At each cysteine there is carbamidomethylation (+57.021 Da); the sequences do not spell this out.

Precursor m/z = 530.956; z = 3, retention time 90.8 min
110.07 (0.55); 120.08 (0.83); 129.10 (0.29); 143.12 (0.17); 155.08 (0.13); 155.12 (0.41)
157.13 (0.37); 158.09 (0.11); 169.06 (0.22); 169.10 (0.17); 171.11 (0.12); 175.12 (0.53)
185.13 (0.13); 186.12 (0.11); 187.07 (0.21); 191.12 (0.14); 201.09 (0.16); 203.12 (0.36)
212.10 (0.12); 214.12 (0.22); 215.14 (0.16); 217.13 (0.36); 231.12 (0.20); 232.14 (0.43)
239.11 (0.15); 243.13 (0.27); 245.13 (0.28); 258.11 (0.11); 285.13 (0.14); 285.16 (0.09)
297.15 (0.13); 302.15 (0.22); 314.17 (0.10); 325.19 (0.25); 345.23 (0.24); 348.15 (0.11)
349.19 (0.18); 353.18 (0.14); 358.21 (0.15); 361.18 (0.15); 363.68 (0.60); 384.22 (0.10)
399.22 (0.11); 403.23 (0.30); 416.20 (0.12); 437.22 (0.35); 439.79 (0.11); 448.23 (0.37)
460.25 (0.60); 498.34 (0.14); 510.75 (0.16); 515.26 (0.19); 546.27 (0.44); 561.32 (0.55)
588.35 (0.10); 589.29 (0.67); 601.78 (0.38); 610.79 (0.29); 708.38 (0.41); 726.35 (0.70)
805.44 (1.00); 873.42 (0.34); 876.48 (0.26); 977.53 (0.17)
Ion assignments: y6 805.44 | imm F 120.08 | y4 561.32 | y1 175.12 | y5 708.38 | y3 448.23 | a2 203.12 | y6^2 403.23 | y7 876.48 | b3 302.15 | b2 231.12 | b5 515.26 | y8 977.53 | internal-PFL 358.21 | internal-MAVN 416.20 | y1-17 158.09 | internal-AVNV 384.22
Best match: VMAVNVTAPFLLCR - secure, 99%
Share of listed intensity explained: 33% | Backbone bonds with an ion: 10 of 13 | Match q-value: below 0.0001 | Source protein: NAD-dependent epimerase/dehydratase family protein (MXAN_1416, Q1DCF0)
Looks chimeric with: EGALEAFFHEVEGR/3 at m/z 530.92, with b2 187.07 | y2 232.14 | b3 258.11 | y3 361.18 | y4 460.25 | y5 589.29 | y6 726.35 | y7 873.42

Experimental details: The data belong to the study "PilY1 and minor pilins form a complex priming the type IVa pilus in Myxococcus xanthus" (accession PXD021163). The sample analysed here came from Myxococcus xanthus DK 1622. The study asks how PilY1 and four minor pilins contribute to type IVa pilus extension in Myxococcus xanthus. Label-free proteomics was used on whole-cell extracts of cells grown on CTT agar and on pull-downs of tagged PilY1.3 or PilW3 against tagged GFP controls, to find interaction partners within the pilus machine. Sample details: strain: DK1622 derivative. The proteins were cleaved with trypsin. Instrument for these spectra: Q Exactive.